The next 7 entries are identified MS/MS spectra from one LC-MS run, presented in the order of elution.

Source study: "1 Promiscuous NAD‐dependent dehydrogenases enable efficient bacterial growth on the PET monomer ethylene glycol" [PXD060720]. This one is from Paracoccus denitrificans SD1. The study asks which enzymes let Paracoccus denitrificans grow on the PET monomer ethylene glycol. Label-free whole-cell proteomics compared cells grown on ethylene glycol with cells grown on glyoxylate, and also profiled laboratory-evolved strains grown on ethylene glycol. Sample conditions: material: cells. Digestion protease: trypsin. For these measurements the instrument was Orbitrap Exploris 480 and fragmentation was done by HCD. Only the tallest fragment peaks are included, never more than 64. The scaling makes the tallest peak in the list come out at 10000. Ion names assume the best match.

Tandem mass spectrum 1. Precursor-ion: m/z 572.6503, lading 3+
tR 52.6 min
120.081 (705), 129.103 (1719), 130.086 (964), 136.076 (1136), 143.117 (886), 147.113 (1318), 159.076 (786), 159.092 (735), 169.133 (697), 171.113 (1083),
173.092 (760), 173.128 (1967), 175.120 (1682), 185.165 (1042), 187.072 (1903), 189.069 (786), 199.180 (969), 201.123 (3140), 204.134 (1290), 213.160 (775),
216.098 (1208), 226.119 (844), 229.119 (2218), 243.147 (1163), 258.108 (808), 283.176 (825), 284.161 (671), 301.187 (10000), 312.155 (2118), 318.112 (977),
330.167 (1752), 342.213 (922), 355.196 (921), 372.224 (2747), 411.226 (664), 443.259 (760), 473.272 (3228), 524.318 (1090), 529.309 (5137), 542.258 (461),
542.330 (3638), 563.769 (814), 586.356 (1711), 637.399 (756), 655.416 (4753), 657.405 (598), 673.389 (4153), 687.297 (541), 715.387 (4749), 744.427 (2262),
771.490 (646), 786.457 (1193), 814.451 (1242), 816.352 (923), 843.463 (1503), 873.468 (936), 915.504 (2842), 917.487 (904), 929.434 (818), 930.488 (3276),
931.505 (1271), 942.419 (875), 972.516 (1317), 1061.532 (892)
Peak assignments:
147.113,y_1 +K
204.134,y_2 +G
301.187,y_3 +P
372.224,y_4 +A
473.272,y_5 +T
586.356,y_6 +L
673.389,y_7 +S
744.427,y_8 +A
873.468,y_9 +E
930.488,y_10 +G
1061.532,y_11 +M
243.147,b_2 +NK
342.213,b_3 +V
443.259,b_4 +T
542.330,b_5 +V
655.416,b_6 +I
786.457,b_7 +M
972.516,b_9 +GE
129.103,y_1-H2O
130.086,y_1-NH3
283.176,y_3-H2O
284.161,y_3-NH3
355.196,y_4-NH3
226.119,b_2-NH3
524.318,b_5-H2O
637.399,b_6-H2O
159.076,int(AS)
173.092,int(TA)
173.128,int(VT-CO)
185.165,int(VI-CO)
187.072,int(GE)
189.069,int(MG)
201.123,int(VT)
213.160,int(VI)
258.108,int(GEA)
318.112,int(MGE)
Plausible peptides:
1) NKVTVIMGEASLTAPGK | 0.99
Calculated mass: 1714.9288 Da

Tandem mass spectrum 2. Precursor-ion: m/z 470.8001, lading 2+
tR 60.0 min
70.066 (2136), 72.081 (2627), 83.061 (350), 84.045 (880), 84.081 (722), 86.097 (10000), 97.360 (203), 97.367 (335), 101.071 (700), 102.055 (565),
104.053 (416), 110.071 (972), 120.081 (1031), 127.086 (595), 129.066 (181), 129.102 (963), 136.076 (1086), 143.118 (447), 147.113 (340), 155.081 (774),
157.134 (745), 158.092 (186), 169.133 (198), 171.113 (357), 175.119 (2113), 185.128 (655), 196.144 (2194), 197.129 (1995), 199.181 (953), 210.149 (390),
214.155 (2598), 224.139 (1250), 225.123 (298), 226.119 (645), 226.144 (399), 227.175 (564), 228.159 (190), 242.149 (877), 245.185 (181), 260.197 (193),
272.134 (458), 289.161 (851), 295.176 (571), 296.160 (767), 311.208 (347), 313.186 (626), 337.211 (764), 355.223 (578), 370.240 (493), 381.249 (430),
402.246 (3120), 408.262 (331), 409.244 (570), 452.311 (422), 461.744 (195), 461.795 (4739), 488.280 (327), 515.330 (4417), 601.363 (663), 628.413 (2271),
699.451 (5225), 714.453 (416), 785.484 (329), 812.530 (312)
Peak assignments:
175.119,y_1 +R
289.161,y_2 +N
402.246,y_3 +L
515.330,y_4 +L
628.413,y_5 +L
699.451,y_6 +A
812.530,y_7 +L
242.149,b_2 +QL
313.186,b_3 +A
158.092,y_1-NH3
272.134,y_2-NH3
224.139,b_2-H2O
225.123,b_2-NH3
295.176,b_3-H2O
296.160,b_3-NH3
408.262,b_4-H2O
409.244,b_4-NH3
101.071,a_1
214.155,a_2
461.795,precursor-H2O++
157.134,int(LA-CO)
185.128,int(LA)
199.181,int(LL-CO)
227.175,int(LL)
84.045,Imm-Q-NH3
86.097,Imm-L/I
Plausible peptides:
1) QLALLLNR | 0.95
Calculated mass: 939.5866 Da

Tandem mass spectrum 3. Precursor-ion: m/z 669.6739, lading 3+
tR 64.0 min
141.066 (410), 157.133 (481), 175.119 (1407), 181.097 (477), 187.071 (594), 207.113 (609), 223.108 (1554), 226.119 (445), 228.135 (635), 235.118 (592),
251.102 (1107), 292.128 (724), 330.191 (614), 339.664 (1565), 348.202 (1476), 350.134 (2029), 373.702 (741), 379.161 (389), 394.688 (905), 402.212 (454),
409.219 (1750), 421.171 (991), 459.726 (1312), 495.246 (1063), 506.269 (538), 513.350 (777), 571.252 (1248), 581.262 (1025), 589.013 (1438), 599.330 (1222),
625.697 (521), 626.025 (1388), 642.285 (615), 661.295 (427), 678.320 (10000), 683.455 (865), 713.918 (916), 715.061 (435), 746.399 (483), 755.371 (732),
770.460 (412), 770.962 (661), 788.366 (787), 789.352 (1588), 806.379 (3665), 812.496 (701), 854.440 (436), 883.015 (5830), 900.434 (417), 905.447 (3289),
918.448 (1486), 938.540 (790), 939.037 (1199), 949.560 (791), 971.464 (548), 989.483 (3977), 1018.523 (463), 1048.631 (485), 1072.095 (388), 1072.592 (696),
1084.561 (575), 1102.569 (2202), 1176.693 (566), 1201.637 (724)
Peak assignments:
175.119,y_1 +R
409.219,y_3 +YA
581.262,y_5 +GD
678.320,y_6 +P
339.664,y_6++
806.379,y_7 +Q
905.447,y_8 +V
1018.523,y_9 +L
235.118,b_2 +HP
348.202,b_3 +I
599.330,b_6 +PPG
746.399,b_7 +F
373.702,b_7++
402.212,b_8++ +G
918.448,b_9 +D
459.726,b_9++
989.483,b_10 +A
495.246,b_10++
1102.569,b_11 +L
1201.637,b_12 +V
661.295,y_6-NH3
788.366,y_7-H2O
789.352,y_7-NH3
394.688,y_7-H2O++
330.191,b_3-H2O
900.434,b_9-H2O
971.464,b_10-H2O
1084.561,b_11-H2O
187.071,int(DA)
226.119,int(QP)
228.135,int(VQ)
350.134,int(DYA)
571.252,int(PPGFGD)
Plausible peptides:
1) HPIPPGFGDALVQPGDYAR | 0.99
Calculated mass: 2006.0010 Da

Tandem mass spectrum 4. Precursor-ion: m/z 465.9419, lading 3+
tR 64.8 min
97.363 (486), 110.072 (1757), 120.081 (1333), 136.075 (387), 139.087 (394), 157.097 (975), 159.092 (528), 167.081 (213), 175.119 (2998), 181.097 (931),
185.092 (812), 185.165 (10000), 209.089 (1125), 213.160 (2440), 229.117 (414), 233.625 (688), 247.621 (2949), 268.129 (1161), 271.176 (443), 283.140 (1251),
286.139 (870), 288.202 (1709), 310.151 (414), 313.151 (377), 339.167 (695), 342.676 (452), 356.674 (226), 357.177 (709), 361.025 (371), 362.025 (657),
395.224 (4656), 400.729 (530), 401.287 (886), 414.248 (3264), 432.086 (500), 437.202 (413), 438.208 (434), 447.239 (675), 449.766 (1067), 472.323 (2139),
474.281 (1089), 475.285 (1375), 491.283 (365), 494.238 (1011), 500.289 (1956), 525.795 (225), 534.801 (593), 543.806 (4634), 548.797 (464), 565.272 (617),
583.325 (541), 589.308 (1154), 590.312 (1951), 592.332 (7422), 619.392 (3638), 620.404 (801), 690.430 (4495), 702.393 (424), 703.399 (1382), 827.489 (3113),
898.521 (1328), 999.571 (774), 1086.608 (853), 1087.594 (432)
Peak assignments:
175.119,y_1 +R
288.202,y_2 +L
401.287,y_3 +L
472.323,y_4 +A
619.392,y_5 +F
690.430,y_6 +A
827.489,y_7 +H
414.248,y_7++
898.521,y_8 +A
449.766,y_8++
999.571,y_9 +T
500.289,y_9++
1086.608,y_10 +S
543.806,y_10++
592.332,y_11++ +P
395.224,y_11+++
213.160,b_2 +LV
271.176,y_2-NH3
491.283,y_9-H2O++
534.801,y_10-H2O++
583.325,y_11-H2O++
185.165,a_2
157.097,int(PS-CO)
167.081,int(PS-H2O)
185.092,int(PS)
268.129,int(PST-H2O)
286.139,int(PST)
310.151,int(TAH)
357.177,int(PSTA)
494.238,int(PSTAH)
565.272,int(PSTAHA)
110.072,Imm-H
120.081,Imm-F
Plausible peptides:
1) LVPSTAHAFALLR | 0.99
Calculated mass: 1394.8034 Da

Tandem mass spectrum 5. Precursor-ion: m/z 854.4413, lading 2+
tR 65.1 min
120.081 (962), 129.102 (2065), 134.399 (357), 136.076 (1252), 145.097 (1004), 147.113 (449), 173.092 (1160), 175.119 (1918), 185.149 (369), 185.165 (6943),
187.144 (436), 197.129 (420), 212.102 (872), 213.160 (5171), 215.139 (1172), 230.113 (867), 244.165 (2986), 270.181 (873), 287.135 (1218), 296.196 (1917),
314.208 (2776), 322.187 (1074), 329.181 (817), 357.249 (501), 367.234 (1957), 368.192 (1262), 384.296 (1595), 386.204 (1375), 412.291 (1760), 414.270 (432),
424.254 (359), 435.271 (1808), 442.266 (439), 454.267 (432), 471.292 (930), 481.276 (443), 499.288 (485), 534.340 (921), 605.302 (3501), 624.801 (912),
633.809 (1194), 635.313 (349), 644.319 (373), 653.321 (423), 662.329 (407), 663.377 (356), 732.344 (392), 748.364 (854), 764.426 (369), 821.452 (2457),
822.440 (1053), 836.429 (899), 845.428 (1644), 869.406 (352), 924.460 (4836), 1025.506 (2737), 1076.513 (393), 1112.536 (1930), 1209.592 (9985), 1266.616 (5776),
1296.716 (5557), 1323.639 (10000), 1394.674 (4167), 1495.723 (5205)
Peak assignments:
175.119,y_1 +R
322.187,y_2 +F
435.271,y_3 +L
534.340,y_4 +V
663.377,y_5 +E
764.426,y_6 +T
821.452,y_7 +G
924.460,y_8 +C
1025.506,y_9 +T
1112.536,y_10 +S
1209.592,y_11 +P
605.302,y_11++
1266.616,y_12 +G
633.809,y_12++
1323.639,y_13 +G
662.329,y_13++
1394.674,y_14 +A
1495.723,y_15 +T
748.364,y_15++
213.160,b_2 +VI
314.208,b_3 +T
442.266,b_5 +AG
499.288,b_6 +G
624.801,y_12-H2O++
653.321,y_13-H2O++
296.196,b_3-H2O
367.234,b_4-H2O
424.254,b_5-H2O
481.276,b_6-H2O
185.165,a_2
414.270,a_5
471.292,a_6
845.428,precursor-H2O++
145.097,int(TA-CO)
173.092,int(TA)
187.144,int(IT-CO)
197.129,int(IT-H2O)
212.102,int(GGP)
215.139,int(IT)
230.113,int(TAG)
287.135,int(TAGG)
120.081,Imm-F
Plausible peptides:
1) VITAGGPSTCGTEVLFR | 0.90

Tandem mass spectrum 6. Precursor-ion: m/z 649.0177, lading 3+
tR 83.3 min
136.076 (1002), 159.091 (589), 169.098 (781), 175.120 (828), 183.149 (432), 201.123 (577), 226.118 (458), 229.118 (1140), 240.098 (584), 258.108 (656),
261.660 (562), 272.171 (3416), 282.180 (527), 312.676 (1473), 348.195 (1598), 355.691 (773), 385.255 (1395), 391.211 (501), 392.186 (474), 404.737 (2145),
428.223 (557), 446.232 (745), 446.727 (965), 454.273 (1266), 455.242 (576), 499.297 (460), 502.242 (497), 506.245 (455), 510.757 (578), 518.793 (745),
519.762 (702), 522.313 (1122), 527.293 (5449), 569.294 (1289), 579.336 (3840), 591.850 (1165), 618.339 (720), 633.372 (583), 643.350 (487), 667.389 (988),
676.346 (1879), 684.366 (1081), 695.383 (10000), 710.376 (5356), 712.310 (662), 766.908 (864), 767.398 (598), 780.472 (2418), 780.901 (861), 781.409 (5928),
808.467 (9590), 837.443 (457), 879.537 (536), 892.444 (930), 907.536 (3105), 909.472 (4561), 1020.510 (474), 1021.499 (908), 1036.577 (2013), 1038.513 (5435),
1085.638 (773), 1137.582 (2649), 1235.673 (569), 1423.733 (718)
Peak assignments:
175.120,y_1 +R
272.171,y_2 +P
385.255,y_3 +L
522.313,y_4 +H
261.660,y_4++
579.336,y_5 +G
710.376,y_6 +M
355.691,y_6++
781.409,y_7 +A
391.211,y_7++
909.472,y_8 +Q
455.242,y_8++
1038.513,y_9 +E
519.762,y_9++
1137.582,y_10 +V
569.294,y_10++
428.223,b_4
527.293,b_5 +V
312.676,b_6++ +P
695.383,b_7 +A
348.195,b_7++
808.467,b_8 +I
404.737,b_8++
907.536,b_9 +V
454.273,b_9++
1036.577,b_10 +E
518.793,b_10++
1235.673,b_12 +QA
618.339,b_12++
1423.733,b_14 +MG
780.901,b_15++ +H
837.443,b_16++ +L
892.444,y_8-NH3
446.727,y_8-NH3++
1020.510,y_9-H2O
510.757,y_9-H2O++
499.297,a_5
667.389,a_7
780.472,a_8
879.537,a_9
643.350,precursor-NH3+++
169.098,int(PA)
201.123,int(VE-CO)
229.118,int(VE)
240.098,int(EQ-H2O)
258.108,int(EQ)
282.180,int(PAI)
Plausible peptides:
1) RAEAVPAIVEQAMGHLPR | 0.99
Calculated mass: 1944.0363 Da

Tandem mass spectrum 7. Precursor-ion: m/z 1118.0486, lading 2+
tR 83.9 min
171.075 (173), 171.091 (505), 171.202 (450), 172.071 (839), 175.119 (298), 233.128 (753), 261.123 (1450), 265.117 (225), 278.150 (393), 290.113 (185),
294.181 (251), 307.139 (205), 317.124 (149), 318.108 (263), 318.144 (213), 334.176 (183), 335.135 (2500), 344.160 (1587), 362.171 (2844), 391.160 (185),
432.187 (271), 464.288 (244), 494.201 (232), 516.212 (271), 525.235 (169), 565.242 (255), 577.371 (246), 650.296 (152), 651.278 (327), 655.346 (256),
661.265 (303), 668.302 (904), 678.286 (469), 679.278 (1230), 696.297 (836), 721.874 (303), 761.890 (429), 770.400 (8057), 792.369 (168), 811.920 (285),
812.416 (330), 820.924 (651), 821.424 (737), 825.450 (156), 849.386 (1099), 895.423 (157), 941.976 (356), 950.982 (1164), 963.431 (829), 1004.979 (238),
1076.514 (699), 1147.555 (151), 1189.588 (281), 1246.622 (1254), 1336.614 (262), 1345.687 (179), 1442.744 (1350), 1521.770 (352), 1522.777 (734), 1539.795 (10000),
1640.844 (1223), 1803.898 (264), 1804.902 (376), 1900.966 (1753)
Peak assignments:
175.119,y_1 +R
494.201,y_4 +SCE
565.242,y_5 +A
679.278,y_6 +N
792.369,y_7 +L
849.386,y_8 +G
963.431,y_9 +N
1076.514,y_10 +I
1189.588,y_11 +L
1246.622,y_12 +G
1345.687,y_13 +V
1442.744,y_14 +P
721.874,y_14++
1539.795,y_15 +P
770.400,y_15++
1640.844,y_16 +T
820.924,y_16++
1803.898,y_17 +Y
1900.966,y_18 +P
950.982,y_18++
172.071,b_2 +NG
335.135,b_3 +Y
432.187,b_4 +P
696.297,b_6 +YT
661.265,y_6-H2O
1521.770,y_15-H2O
1522.777,y_15-NH3
761.890,y_15-NH3++
811.920,y_16-H2O++
812.416,y_16-NH3++
941.976,y_18-H2O++
317.124,b_3-H2O
318.108,b_3-NH3
678.286,b_6-H2O
307.139,a_3
668.302,a_6
233.128,int(YP-CO)
261.123,int(YP)
265.117,int(YT)
294.181,int(PPV)
318.144,int(GYP)
344.160,int(PYT-H2O)
362.171,int(PYT)
464.288,int(PPVGL)
525.235,int(YPYT)
577.371,int(PPVGLI)
655.346,int(PYTPPV)
821.424,y_16++ 13C
1804.902,y_17 13C
Plausible peptides:
1) NGYPYTPPVGLINGLNASCER | 0.90